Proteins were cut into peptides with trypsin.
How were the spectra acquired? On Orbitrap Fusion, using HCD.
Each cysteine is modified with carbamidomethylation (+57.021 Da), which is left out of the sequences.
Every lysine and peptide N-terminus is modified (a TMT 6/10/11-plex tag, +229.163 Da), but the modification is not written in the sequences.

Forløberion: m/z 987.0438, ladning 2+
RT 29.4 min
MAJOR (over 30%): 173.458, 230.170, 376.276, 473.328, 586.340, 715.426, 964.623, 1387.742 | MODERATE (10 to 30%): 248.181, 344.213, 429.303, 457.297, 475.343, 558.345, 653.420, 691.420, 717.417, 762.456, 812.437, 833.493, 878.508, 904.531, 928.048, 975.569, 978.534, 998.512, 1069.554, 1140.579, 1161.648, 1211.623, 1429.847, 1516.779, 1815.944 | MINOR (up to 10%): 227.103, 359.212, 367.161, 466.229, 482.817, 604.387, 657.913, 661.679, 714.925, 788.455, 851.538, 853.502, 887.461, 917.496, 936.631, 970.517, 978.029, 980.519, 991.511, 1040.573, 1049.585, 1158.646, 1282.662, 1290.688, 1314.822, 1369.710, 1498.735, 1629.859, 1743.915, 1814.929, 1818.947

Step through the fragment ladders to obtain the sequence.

At charge 2+, a precursor m/z of 987.0438 gives a neutral mass of 1972.073 Da.

y series (read from the C-terminus; start 19.018, water plus a proton):
y1 376.276: +357.258 = K(+229.16)
y2 475.343: +99.067 = V
y3 604.387: +129.044 = E
y4 691.420: +87.033 = S
y5 762.456: +71.036 = A
y6 833.493: +71.037 = A
y7 904.531: +71.038 = A
y8 975.569: +71.038 = A
y9 1161.648: +186.079 = W
y10 1290.688: +129.040 = E
y11 1387.742: +97.054 = P
y12 1516.779: +129.037 = E
y13 1629.859: +113.080 = L/I
Interval from the last y ion to the full peptide (MH+): 343.22 = N with the terminal +229.16

The b-ion series, read from the N-terminus, with a start of 1.007 (one proton):
b1 344.213: +343.206 = N with the terminal +229.16
b2 457.297: +113.084 = L/I
b3 586.340: +129.043 = E
b5 812.437: +226.097 = a gap that could be E + P
b6 998.512: +186.075 = W
b7 1069.554: +71.042 = A
b8 1140.579: +71.025 = A
b9 1211.623: +71.044 = A
b10 1282.662: +71.039 = A
b12 1498.735: +216.073 = a gap that could be D + T, or E + S
Last b ion to whole peptide (MH+, less water): 456.33 = a gap that could be K(+229.16) + V

Result: NLEPEWAAAASEVK, 1972.067 Da (calculated). These steps cannot tell L from I.

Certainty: 99%
Explained peaks: 227.103 is internal-EP, 230.170 is cleaved tag, 344.213 is b1, 376.276 is y1, 429.303 is a2, 457.297 is b2, 475.343 is y2, 558.345 is a3, 586.340 is b3, 604.387 is y3, 691.420 is y4, 762.456 is y5, 812.437 is b5, 833.493 is y6, 904.531 is y7, 970.517 is a6, 975.569 is y8, 978.029 is parent-H2O 2+, 978.534 is parent-NH3 2+, 998.512 is b6, 1069.554 is b7, 1140.579 is b8, 1161.648 is y9, 1211.623 is b9, 1282.662 is b10, 1290.688 is y10, 1387.742 is y11, 1498.735 is b12, 1516.779 is y12, 1629.859 is y13